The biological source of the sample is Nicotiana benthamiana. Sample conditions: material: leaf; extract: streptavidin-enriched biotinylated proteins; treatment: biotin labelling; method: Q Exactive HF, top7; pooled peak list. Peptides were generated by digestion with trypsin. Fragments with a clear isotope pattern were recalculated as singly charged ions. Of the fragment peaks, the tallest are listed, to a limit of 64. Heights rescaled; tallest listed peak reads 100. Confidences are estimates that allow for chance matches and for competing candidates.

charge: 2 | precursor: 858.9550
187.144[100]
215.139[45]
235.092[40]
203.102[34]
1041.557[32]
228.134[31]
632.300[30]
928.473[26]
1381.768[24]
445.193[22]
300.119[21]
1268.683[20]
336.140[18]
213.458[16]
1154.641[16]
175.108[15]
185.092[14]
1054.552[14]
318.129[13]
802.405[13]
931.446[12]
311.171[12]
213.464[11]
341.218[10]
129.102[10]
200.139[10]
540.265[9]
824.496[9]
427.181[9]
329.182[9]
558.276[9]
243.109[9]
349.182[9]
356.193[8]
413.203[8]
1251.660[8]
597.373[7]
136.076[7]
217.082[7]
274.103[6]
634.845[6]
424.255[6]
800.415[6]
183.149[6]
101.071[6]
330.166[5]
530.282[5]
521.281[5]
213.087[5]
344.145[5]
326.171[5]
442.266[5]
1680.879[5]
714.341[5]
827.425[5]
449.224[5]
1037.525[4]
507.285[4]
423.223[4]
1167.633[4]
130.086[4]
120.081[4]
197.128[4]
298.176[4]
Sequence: TIDDLKNQILNLTTD
Confidence: 0.99
Modifications: none
Molecular formula: C73H125N19O28
Theoretical neutral mass: 1715.8941 Da
Error: +0.8 ppm
Intensity explained: 72%
Bonds covered: 11 of 14
Measured neutral mass: 1715.895 Da
Termini: one end was not made by the enzyme
Stretches of unproven order: T1-I2, K6-N7, T14-D15
Peak assignments:
187.144[100] "a2"
215.139[45] "b2"
235.092[40] "y2"
203.102[34] "internal-TT"
1041.557[32] "b9"
228.134[31] "internal-LN"
632.300[30] "none"
928.473[26] "b8"
1381.768[24] "b12"
445.193[22] "b4"
300.119[21] "none"
1268.683[20] "b11"
336.140[18] "y3"
213.458[16] "none"
1154.641[16] "b10"
175.108[15] "internal-TT-28"
185.092[14] "internal-TT-18"
1054.552[14] "none"
318.129[13] "y3-18"
802.405[13] "none"
931.446[12] "none"
311.171[12] "internal-NLT-18"
213.464[11] "none"
341.218[10] "internal-ILN"
129.102[10] "none"
200.139[10] "internal-LN-28"
540.265[9] "b5-18"
824.496[9] "none"
427.181[9] "b4-18"
329.182[9] "internal-NLT"
558.276[9] "b5"
243.109[9] "internal-NQ"
349.182[9] "none"
356.193[8] "internal-NQI"
413.203[8] "none"
1251.660[8] "b11-17"
597.373[7] "none"
136.076[7] "none"
217.082[7] "y2-18"
274.103[6] "none"
634.845[6] "b11^2"
424.255[6] "none"
800.415[6] "b7"
183.149[6] "none"
101.071[6] "Q immonium"
330.166[5] "b3"
530.282[5] "a5"
521.281[5] "b9^2"
213.087[5] "none"
344.145[5] "internal-IDD"
326.171[5] "none"
442.266[5] "internal-LNLT"
1680.879[5] "none"
714.341[5] "none"
827.425[5] "none"
449.224[5] "y4"
1037.525[4] "none"
507.285[4] "none"
423.223[4] "none"
1167.633[4] "none"
130.086[4] "none"
120.081[4] "none"
197.128[4] "b2-18"
298.176[4] "none"